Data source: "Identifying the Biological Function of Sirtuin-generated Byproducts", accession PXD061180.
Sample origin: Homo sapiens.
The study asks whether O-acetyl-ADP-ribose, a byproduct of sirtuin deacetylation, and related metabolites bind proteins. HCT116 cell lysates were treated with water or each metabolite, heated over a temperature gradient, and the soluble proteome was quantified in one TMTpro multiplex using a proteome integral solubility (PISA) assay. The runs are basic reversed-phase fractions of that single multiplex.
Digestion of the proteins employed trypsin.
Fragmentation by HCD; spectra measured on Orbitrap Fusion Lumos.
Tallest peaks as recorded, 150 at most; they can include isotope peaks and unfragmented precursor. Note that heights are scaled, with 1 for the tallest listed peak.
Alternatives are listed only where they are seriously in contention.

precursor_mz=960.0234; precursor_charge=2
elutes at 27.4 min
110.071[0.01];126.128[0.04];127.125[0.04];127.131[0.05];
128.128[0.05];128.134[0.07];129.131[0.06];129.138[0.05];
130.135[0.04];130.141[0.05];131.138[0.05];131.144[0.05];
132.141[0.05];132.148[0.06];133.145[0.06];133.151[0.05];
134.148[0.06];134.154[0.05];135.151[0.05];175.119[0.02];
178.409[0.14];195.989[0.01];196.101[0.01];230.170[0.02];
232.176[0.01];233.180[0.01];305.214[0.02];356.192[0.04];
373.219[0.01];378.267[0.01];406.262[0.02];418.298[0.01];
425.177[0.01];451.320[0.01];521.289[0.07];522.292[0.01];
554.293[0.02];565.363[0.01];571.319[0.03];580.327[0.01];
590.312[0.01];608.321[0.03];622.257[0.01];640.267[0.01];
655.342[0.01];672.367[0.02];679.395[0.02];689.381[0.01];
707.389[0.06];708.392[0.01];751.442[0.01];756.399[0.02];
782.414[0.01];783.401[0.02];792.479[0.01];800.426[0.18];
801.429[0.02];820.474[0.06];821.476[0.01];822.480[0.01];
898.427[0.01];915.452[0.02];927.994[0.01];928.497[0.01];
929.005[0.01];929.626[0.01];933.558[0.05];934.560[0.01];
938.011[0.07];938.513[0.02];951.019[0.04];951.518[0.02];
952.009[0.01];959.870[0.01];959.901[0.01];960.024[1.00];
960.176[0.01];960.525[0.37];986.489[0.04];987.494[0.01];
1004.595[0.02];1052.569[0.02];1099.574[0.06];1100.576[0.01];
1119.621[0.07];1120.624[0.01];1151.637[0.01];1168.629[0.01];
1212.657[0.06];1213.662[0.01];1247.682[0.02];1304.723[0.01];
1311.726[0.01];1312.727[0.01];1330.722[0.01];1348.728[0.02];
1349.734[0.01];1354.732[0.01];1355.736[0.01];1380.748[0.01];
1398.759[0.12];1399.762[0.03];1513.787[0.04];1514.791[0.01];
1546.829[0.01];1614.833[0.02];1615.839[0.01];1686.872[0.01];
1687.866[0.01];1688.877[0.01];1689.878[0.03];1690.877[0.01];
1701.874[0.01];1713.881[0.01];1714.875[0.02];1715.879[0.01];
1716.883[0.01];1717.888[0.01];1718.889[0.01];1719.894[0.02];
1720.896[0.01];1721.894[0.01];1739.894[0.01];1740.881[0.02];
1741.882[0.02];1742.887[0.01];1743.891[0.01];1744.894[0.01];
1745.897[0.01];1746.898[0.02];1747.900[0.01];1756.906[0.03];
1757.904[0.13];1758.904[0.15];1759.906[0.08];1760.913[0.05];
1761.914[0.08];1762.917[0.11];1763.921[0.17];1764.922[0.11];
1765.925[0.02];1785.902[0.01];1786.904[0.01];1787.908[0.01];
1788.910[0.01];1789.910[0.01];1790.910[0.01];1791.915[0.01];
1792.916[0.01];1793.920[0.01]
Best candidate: [+304.2071]-TDSVIIADQTPTPTR
Probability correct: 99%
Molecular formula: C76[13C]7H140N20[15N]2O29
Precursor error: -0.5 ppm
Matched intensity: 68%
Bonds covered: 12 of 14
Taxon: Homo sapiens
Measured neutral mass: 1918.032 Da
Fragment annotation: 175.119 is y1 | 373.219 is y3 | 571.319 is y5 | 672.367 is y6 | 800.426 is y7 | 915.452 is y8 | 986.489 is y9 | 1099.574 is y10 | 1212.657 is y11 | 1311.726 is y12 | 1398.759 is y13 | 1513.787 is y14 | 406.262 is b1 | 521.289 is b2 | 608.321 is b3 | 707.389 is b4 | 820.474 is b5 | 933.558 is b6 | 1004.595 is b7 | 1119.621 is b8 | 1247.682 is b9 | 1348.728 is b10 | 1546.829 is b12 | 356.192 is y3-17 | 554.293 is y5-17 | 655.342 is y6-17 | 782.414 is y7-18 | 783.401 is y7-17 | 898.427 is y8-17 | 1380.748 is y13-18 | 590.312 is b3-18 | 689.381 is b4-18 | 1330.722 is b10-18 | 378.267 is a1 | 580.327 is a3 | 679.395 is a4 | 792.479 is a5 | 951.019 is parent-18^2 | 960.024 is parent^2 | 305.214 is whole tag | 126.128 is reporter | 127.125 is reporter | 127.131 is reporter | 128.128 is reporter | 128.134 is reporter | 129.131 is reporter | 129.138 is reporter | 130.135 is reporter | 130.141 is reporter | 131.138 is reporter | 131.144 is reporter | 132.141 is reporter | 132.148 is reporter | 133.145 is reporter | 133.151 is reporter | 134.148 is reporter | 134.154 is reporter | 135.151 is reporter | 522.292 is b2 isotope | 708.392 is b4 isotope | 801.429 is y7 isotope | 821.476 is b5 isotope | 934.560 is b6 isotope | 951.518 is parent-18^2 isotope | 960.525 is parent^2 isotope | 987.494 is y9 isotope | 1100.576 is y10 isotope | 1120.624 is b8 isotope | 1213.662 is y11 isotope | 1312.727 is y12 isotope | 1349.734 is b10 isotope | 1399.762 is y13 isotope | 1514.791 is y14 isotope